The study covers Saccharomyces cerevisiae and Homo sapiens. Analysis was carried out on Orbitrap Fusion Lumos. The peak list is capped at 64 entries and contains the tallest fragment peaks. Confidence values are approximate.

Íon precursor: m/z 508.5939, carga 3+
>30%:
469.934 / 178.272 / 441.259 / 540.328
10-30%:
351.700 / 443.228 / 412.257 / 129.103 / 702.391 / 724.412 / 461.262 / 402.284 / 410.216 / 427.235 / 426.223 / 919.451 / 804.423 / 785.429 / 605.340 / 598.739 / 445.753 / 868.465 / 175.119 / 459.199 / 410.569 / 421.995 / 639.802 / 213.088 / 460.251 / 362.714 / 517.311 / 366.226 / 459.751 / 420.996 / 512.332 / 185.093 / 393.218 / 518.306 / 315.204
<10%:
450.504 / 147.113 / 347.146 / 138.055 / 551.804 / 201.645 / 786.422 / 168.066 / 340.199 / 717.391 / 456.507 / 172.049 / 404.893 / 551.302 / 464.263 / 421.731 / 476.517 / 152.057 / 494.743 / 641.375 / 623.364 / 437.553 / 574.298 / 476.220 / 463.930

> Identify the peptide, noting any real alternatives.
* RANVVTT(+79.97)PSTNRK	near certain, 99%

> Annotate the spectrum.
m/z 147.113: y1
m/z 518.306: y4
m/z 605.340: y5
m/z 702.391: y6
m/z 351.700: y6^2
m/z 441.259: b4
m/z 540.328: b5
m/z 641.375: b6
m/z 919.451: b8
m/z 129.103: y1-H2O
m/z 785.429: y7-H3PO4
m/z 393.218: y7-H3PO4^2
m/z 623.364: b6-H2O
m/z 724.412: b7-H3PO4
m/z 362.714: b7-H3PO4^2
m/z 512.332: a5
m/z 786.422: y7-H3PO4+i

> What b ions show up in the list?
b4, b5, b6 and b8.

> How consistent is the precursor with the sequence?
The m/z should be 508.5945 in theory, so the error is -1.2 ppm.

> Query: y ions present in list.
y1, y4, y5 and y6.